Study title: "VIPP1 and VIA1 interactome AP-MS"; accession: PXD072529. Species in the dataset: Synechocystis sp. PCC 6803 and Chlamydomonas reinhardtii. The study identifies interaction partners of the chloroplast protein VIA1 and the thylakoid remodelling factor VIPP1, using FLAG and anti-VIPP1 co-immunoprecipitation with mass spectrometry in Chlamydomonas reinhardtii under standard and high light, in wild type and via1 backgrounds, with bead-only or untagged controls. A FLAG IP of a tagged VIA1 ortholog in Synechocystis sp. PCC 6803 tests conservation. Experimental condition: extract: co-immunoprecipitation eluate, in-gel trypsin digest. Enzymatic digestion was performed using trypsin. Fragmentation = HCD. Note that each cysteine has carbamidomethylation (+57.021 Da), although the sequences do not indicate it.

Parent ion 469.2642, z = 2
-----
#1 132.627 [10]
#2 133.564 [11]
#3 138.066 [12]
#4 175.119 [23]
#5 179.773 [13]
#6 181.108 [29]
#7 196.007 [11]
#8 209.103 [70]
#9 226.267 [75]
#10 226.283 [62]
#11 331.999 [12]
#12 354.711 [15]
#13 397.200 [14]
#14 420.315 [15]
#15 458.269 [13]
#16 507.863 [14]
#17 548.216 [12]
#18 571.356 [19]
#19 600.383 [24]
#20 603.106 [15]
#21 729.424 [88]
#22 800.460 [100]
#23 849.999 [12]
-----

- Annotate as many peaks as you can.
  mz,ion
175.119,y1+
600.383,y6+
729.424,y7+
800.460,y8+
209.103,b2+
181.108,a2+

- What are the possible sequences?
  HAEAVAALR (prob. 99%)